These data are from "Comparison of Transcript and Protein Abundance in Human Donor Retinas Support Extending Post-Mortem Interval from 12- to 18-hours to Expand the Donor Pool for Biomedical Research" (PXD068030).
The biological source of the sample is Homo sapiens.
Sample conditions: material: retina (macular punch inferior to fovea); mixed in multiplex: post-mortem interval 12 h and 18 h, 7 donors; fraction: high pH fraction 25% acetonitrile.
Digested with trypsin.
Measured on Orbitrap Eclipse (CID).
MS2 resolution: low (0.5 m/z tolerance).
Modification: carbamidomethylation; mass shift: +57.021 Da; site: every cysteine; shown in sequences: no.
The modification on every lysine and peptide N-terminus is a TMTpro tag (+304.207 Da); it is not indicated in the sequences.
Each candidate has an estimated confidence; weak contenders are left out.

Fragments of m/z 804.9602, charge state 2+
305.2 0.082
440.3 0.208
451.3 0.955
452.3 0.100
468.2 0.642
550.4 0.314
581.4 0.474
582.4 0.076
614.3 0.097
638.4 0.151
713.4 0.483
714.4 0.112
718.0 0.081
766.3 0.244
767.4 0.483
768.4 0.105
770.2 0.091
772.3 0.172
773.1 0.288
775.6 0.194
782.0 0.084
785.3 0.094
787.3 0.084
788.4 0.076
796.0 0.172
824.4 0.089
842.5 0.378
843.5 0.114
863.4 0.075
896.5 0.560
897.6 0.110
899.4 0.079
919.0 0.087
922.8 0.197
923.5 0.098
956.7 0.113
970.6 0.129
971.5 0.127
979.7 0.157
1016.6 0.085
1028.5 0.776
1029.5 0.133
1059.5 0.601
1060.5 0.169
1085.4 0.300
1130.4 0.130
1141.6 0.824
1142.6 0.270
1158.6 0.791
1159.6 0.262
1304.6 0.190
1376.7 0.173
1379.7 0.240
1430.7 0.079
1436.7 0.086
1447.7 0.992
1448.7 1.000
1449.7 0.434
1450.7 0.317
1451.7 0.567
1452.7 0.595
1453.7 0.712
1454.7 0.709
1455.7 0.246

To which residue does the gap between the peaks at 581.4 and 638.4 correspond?
Gap 57.0: glycine (G), residue mass 57.0.

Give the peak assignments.
451.3 (y1+ +K), 550.4 (y2+ +V), 713.4 (y3+ +Y), 842.5 (y4+ +E), 971.5 (y5+ +E), 1028.5 (y6+ +G), 1141.6 (y7+ +L), 468.2 (b1+ +Y), 581.4 (b2+ +L), 638.4 (b3+ +G), 767.4 (b4+ +E), 896.5 (b5+ +E), 1059.5 (b6+ +Y), 1158.6 (b7+ +V), 824.4 (y4-H2O+), 440.3 (a1+), 796.0 (parent-H2O++), 452.3 (y1+ iso1), 582.4 (b2+ iso1), 714.4 (y3+ iso1), 768.4 (b4+ iso1), 843.5 (y4+ iso1), 897.6 (b5+ iso1), 1029.5 (y6+ iso1), 1060.5 (b6+ iso1), 1142.6 (y7+ iso1), 1159.6 (b7+ iso1)

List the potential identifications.
YLGEEYVK, confident

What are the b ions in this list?
b1, b2, b3, b4, b5, b6 and b7.